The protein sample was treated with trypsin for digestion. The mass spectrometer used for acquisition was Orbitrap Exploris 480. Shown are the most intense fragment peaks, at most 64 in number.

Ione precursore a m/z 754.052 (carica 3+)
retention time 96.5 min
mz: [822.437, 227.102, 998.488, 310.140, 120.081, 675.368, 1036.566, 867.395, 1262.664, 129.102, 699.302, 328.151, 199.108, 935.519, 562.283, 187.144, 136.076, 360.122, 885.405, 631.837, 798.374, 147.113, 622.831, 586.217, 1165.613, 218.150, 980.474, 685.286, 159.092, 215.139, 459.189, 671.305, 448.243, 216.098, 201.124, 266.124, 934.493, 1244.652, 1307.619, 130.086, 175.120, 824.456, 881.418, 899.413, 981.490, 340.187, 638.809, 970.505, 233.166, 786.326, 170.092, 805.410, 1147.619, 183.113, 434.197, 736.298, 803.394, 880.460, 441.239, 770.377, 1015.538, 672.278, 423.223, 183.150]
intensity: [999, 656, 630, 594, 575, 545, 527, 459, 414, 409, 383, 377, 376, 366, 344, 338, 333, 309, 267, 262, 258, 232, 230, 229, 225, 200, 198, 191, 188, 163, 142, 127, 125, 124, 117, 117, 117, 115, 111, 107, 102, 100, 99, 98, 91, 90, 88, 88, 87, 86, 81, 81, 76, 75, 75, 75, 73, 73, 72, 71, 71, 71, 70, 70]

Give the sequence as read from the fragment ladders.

The neutral mass is 2259.134 Da for the 3+ precursor at m/z 754.052.

y ions read from the C-terminal end; the starting point is water plus a proton (19.018):
y1 147.113: +128.095 = K
y2 218.150: +71.037 = A
y4 448.243: +230.093 = a mass that would fit E + T, or M + V
y5 562.283: +114.040 = N
y6 675.368: +113.085 = L/I
y7 822.437: +147.069 = F
y8 935.519: +113.082 = L/I
y9 1036.566: +101.047 = T
y10 1165.613: +129.047 = E
y11 1262.664: +97.051 = P
The gap from the last y ion to the whole peptide (MH+) is 997.48, which corresponds to a stretch of undetermined residues

b series (read from the N-terminus; start 1.007, a proton):
b? 459.189: +458.182 = a stretch of undetermined residues
b? 685.286: +226.097 = a mass that would fit E + P
b? 798.374: +113.088 = L/I
b? 885.405: +87.031 = S
b? 998.488: +113.083 = L/I

The steps fix <458.182><226.097>LSLPETLFLN<230.093>AK, where a mass stands for residues that they leave open. Leu and Ile weigh the same, so both are written L.

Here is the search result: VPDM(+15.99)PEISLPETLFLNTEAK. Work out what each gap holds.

The gap of 458.182 is VPDM(+15.99), calculated 458.184.
The gap of 226.097 is PE, calculated 226.095.
The gap of 230.093 is TE, calculated 230.090.
Its calculated mass is 2259.134 Da, and the precursor gives 2259.134.

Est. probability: 95%
Fragment ions: 120.081 is F immonium, 129.102 is y1-H2O, 130.086 is y1-NH3, 147.113 is y1, 187.144 is internal TL-CO, 199.108 is internal PE-CO, 201.124 is y2-NH3, 215.139 is internal TL, 216.098 is internal NT, 218.150 is y2, 227.102 is internal PE, 310.140 is internal PET-H2O, 328.151 is internal PET, 340.187 is internal PEI, 360.122 is internal PDM(+15.99), 448.243 is y4, 459.189 is b4, 562.283 is y5, 586.217 is internal PDM(+15.99)PE, 622.831 is y11-H2O++, 631.837 is y11++, 675.368 is y6, 685.286 is b6, 699.302 is internal PDM(+15.99)PEI, 770.377 is a7, 798.374 is b7, 805.410 is y7-NH3, 822.437 is y7, 867.395 is b8-H2O, 885.405 is b8, 934.493 is b9-CH4SO, 935.519 is y8, 980.474 is b9-H2O, 998.488 is b9, 1036.566 is y9, 1165.613 is y10, 1244.652 is y11-H2O, 1262.664 is y11, 1307.619 is b12-H2O